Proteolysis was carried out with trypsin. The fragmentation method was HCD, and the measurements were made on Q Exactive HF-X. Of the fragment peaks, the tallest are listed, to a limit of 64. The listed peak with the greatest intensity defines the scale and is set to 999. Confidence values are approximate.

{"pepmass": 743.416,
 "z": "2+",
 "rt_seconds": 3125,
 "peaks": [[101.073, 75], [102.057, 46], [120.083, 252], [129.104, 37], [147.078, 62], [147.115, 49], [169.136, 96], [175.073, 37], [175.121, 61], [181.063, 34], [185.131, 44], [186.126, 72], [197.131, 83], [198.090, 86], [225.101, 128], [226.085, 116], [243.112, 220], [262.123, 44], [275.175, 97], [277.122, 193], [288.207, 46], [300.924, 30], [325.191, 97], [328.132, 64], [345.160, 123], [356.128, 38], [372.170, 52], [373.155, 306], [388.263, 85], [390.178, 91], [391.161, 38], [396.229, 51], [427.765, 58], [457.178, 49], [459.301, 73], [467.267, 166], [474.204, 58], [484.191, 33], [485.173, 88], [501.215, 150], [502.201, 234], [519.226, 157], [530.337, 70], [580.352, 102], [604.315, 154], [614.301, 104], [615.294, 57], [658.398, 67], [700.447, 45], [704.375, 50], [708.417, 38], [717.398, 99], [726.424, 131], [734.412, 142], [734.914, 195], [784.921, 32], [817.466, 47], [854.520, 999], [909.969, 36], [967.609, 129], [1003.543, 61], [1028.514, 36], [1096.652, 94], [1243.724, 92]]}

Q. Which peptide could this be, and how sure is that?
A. QNFEIPVQAAIGAK
How sure: almost certain

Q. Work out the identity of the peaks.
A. 101.07 [a1]; 102.06 [imm E]; 120.08 [imm F]; 129.10 [y1-H2O]; 147.12 [y1]; 169.14 [PV-CO internal]; 185.13 [AI internal]; 197.13 [PV internal]; 225.10 [b2-H2O]; 226.09 [b2-NH3]; 243.11 [b2]; 262.12 [NF internal]; 275.18 [y3]; 277.12 [FE internal]; 325.19 [PVQ internal]; 372.17 [b3-H2O]; 373.16 [b3-NH3]; 388.26 [y4]; 390.18 [b3]; 396.23 [PVQA internal]; 427.77 [y9++]; 459.30 [y5]; 467.27 [PVQAA internal]; 501.22 [b4-H2O]; 502.20 [b4-NH3]; 519.23 [b4]; 530.34 [y6]; 580.35 [PVQAAI internal]; 614.30 [b5-H2O]; 658.40 [y7]; 734.41 [prec-H2O++]; 734.91 [prec-H2O++ isotope]; 854.52 [y9]; 967.61 [y10]; 1096.65 [y11]; 1243.72 [y12]

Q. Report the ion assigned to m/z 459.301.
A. m/z 459.301 is assigned as y5, that is, the last 5 residues (AIGAK), charge 1+.

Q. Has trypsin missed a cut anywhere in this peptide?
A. None present.

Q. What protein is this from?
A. Elongation factor 4 (lepA, A0ABS7V554, Leuconostoc gelidum), residues 532 to 545 (not unique: other genes encoding it, 1).